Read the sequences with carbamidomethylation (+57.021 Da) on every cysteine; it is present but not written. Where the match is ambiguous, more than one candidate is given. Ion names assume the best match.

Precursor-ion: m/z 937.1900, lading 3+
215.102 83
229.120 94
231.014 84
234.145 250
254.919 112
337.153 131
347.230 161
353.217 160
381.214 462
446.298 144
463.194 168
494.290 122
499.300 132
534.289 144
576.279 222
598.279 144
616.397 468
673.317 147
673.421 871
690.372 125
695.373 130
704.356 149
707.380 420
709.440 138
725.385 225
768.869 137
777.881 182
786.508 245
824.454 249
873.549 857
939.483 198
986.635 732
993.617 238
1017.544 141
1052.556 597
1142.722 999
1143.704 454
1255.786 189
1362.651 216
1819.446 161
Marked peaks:
mz,ion
234.15,y2
347.23,y3
446.30,y4
616.40,y6
673.42,y7
786.51,y8
873.55,y9
986.64,y10
1142.72,y12
1255.79,y13
725.39,b7
824.45,b8
939.48,b9
1052.56,b10
337.15,b3-H2O
707.38,b7-H2O
215.10,int(VD)
229.12,int(DI)
ID: EPQGSLIVDIGGGTTEIGVISLGGLVISK
Confidence: toss-up, 50%
Other candidates: EPQGSLIVDIGGGTTEIGVISLGGLVLSK, toss-up, 50%
Observed mass: 2808.548 Da

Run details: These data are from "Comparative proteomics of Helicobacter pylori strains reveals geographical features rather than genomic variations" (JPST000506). Conditions of this sample: organism: Helicobacter pylori. The protease used was trypsin.